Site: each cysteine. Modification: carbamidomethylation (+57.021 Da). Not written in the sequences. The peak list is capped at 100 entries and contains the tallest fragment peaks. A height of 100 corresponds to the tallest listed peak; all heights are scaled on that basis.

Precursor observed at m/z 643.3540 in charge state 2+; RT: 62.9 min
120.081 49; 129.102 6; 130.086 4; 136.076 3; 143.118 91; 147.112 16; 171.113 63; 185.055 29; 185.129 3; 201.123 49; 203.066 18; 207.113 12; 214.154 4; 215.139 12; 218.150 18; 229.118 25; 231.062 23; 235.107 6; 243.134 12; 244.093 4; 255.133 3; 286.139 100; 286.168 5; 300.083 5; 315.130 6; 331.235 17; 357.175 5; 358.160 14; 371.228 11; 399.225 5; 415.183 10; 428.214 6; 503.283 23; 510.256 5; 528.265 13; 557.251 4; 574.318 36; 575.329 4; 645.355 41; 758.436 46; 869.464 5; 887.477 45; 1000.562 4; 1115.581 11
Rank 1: GLDIELAAGDLAK - 99%
Monoisotopic mass: 1284.6925 Da; Bonds covered: 10 of 12; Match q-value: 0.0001
Matched peaks:
y_1-H2O 129.102
y_1-NH3 130.086
a_2 143.118
y_1 147.112
b_2 171.113
internal-LA 185.129
y_2-NH3 201.123
internal-IE-CO 215.139
y_2 218.150
internal-LD 229.118
internal-IE 243.134
internal-AGD 244.093
b_3 286.139
internal-AAGD 315.130
y_3 331.235
internal-AGDL 357.175
internal-DIE 358.160
a_4 371.228
b_4 399.225
y_5 503.283
b_5-H2O 510.256
b_5 528.265
y_6 574.318
y_7 645.355
y_8 758.436
y_9-H2O 869.464
y_9 887.477
y_10 1000.562
y_11 1115.581

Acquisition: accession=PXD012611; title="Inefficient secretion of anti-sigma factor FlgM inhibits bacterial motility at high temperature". The origin of the sample is Escherichia coli. SLS lysis with heat and sonication, reduction, alkylation, trypsin digestion, C18 cleanup; pooled peptides split into 6 high-pH fractions for library; nanoLC C18 on Q Exactive Plus, DDA top10 for library, DIA 19 windows for samples. Sample details: run type: fraction series; material: cells; pool: peptides of all growth temperatures (37°C and 42°C); extract: high pH reversed-phase peptide fraction. Proteins were digested with trypsin.